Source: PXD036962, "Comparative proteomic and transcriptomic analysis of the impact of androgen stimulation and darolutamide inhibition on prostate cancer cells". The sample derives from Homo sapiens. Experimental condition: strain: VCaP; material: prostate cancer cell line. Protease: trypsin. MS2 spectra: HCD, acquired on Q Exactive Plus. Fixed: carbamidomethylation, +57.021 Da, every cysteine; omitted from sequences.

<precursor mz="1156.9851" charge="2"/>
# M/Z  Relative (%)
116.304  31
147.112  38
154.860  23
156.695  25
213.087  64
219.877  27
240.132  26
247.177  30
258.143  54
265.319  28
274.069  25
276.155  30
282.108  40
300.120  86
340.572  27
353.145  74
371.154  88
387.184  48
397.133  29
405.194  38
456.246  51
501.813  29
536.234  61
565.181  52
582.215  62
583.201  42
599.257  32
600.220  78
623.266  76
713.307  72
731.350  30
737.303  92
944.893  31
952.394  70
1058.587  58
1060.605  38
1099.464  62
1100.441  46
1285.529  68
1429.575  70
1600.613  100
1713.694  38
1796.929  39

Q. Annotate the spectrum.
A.
y6 737.30
internal-PDSA 371.15
b6 600.22
y5 623.27
b7 713.31
y13 1429.58
y8 952.39
y11 1285.53
internal-DP 213.09
y9 1099.46
b6-H2O 582.22
y4 536.23
y2-H2O 258.14
y3-H2O 387.18
b6-NH3 583.20
y3 405.19
y1 147.11
y2 276.16

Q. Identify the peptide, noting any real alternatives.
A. NDPDSALGNGSGEFSQNSMEEK
Match probability: 99%

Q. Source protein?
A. Cordon-bleu protein-like 1 (COBLL1, Q53SF7), residues 457 to 478.

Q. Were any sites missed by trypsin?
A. Zero.

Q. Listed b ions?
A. b6 and b7.

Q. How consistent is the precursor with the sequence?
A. m/z calculated: 1156.9822. Resulting error: +2.5 ppm.